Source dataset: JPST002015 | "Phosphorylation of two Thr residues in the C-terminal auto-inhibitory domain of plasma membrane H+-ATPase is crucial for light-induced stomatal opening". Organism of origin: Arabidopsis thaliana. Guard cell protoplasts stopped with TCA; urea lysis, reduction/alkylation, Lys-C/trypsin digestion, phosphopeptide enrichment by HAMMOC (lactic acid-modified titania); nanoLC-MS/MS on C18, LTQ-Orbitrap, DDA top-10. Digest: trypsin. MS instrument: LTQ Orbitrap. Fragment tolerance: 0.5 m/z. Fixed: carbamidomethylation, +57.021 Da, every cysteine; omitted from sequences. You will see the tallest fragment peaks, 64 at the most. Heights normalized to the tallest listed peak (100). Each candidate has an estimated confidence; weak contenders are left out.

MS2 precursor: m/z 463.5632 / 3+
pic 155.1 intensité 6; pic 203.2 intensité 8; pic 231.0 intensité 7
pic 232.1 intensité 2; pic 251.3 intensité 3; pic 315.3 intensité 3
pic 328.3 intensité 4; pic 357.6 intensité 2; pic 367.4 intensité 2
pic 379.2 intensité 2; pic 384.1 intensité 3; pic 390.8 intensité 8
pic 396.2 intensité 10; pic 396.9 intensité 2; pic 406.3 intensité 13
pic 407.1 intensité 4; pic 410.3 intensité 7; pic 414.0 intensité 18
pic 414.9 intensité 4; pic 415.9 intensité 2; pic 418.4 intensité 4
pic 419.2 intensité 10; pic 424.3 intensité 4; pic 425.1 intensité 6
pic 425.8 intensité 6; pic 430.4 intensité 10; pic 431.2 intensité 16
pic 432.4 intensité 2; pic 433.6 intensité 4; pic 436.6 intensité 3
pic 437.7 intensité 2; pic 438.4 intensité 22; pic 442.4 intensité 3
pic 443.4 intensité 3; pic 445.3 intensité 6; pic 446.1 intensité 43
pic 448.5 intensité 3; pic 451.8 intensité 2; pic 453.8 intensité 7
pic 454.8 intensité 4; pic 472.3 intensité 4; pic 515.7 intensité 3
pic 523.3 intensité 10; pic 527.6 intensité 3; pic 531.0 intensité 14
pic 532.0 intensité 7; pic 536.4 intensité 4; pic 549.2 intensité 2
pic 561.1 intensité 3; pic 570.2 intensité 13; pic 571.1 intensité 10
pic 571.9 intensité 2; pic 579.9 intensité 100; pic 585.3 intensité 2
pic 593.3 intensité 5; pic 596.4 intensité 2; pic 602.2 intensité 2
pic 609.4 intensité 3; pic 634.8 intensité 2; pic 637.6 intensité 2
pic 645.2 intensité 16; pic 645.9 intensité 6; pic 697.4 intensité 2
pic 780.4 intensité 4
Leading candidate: VMIHQPLGT(ph)AGGK [confident]
Modified residues: phosphorylation on T9; Precursor mass error: -0.4 ppm; Backbone bonds with an ion: 6 of 12; Observed mass: 1387.668 Da; Residues the ladder does not order: H4-Q5, P6-L7, G8-G11, G12-K13
Peak assignments:
pic 155.1 intensité 6 (none); pic 203.2 intensité 8 (a2); pic 231.0 intensité 7 (b2)
pic 232.1 intensité 2 (none); pic 251.3 intensité 3 (none); pic 315.3 intensité 3 (none)
pic 328.3 intensité 4 (none); pic 357.6 intensité 2 (none); pic 367.4 intensité 2 (none)
pic 379.2 intensité 2 (none); pic 384.1 intensité 3 (none); pic 390.8 intensité 8 (y8²⁺)
pic 396.2 intensité 10 (none); pic 396.9 intensité 2 (none); pic 406.3 intensité 13 (none)
pic 407.1 intensité 4 (none); pic 410.3 intensité 7 (none); pic 414.0 intensité 18 (none)
pic 414.9 intensité 4 (none); pic 415.9 intensité 2 (none); pic 418.4 intensité 4 (none)
pic 419.2 intensité 10 (none); pic 424.3 intensité 4 (none); pic 425.1 intensité 6 (none)
pic 425.8 intensité 6 (none); pic 430.4 intensité 10 (none); pic 431.2 intensité 16 (precursor-H3PO4³⁺)
pic 432.4 intensité 2 (none); pic 433.6 intensité 4 (none); pic 436.6 intensité 3 (none)
pic 437.7 intensité 2 (none); pic 438.4 intensité 22 (none); pic 442.4 intensité 3 (none)
pic 443.4 intensité 3 (none); pic 445.3 intensité 6 (none); pic 446.1 intensité 43 (y9-H2O²⁺ or y9-NH3²⁺)
pic 448.5 intensité 3 (none); pic 451.8 intensité 2 (none); pic 453.8 intensité 7 (none)
pic 454.8 intensité 4 (none); pic 472.3 intensité 4 (y6-H3PO4); pic 515.7 intensité 3 (b10-H3PO4²⁺)
pic 523.3 intensité 10 (y10²⁺); pic 527.6 intensité 3 (none); pic 531.0 intensité 14 (y11-H3PO4²⁺)
pic 532.0 intensité 7 (none); pic 536.4 intensité 4 (none); pic 549.2 intensité 2 (none)
pic 561.1 intensité 3 (none); pic 570.2 intensité 13 (y6); pic 571.1 intensité 10 (none)
pic 571.9 intensité 2 (none); pic 579.9 intensité 100 (y11²⁺); pic 585.3 intensité 2 (y7-H3PO4)
pic 593.3 intensité 5 (b11²⁺); pic 596.4 intensité 2 (none); pic 602.2 intensité 2 (none)
pic 609.4 intensité 3 (b5); pic 634.8 intensité 2 (none); pic 637.6 intensité 2 (none)
pic 645.2 intensité 16 (y12²⁺); pic 645.9 intensité 6 (none); pic 697.4 intensité 2 (none)
pic 780.4 intensité 4 (y8)